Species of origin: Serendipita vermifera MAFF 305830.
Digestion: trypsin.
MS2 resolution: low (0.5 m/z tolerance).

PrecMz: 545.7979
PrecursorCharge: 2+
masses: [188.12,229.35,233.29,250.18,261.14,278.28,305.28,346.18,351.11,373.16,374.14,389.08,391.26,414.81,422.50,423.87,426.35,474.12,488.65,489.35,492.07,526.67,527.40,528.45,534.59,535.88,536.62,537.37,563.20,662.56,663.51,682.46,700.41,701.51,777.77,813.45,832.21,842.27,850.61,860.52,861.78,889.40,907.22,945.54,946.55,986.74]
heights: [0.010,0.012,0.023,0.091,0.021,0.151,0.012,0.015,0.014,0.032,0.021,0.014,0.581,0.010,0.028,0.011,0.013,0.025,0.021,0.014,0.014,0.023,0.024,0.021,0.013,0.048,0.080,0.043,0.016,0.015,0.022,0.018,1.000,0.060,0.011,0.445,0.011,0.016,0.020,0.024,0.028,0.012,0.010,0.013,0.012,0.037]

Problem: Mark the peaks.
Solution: 700.41 (y7), 813.45 (y8 +I), 278.28 (b2 +NY), 391.26 (b3 +I), 261.14 (b2-NH3), 373.16 (b3-H2O), 250.18 (a2), 701.51 (y7 M+1)

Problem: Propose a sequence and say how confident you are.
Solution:
* NYIPNAITGK - very high

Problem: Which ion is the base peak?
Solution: m/z 700.41 is identified as y7, representing the last 7 residues (PNAITGK), charge 1+.

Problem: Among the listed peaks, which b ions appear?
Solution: b2 and b3.

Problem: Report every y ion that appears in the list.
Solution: y7 and y8.

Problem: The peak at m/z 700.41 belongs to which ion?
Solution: m/z: 700.41 | Ion: y7 | Description: the last 7 residues (PNAITGK), charge 1+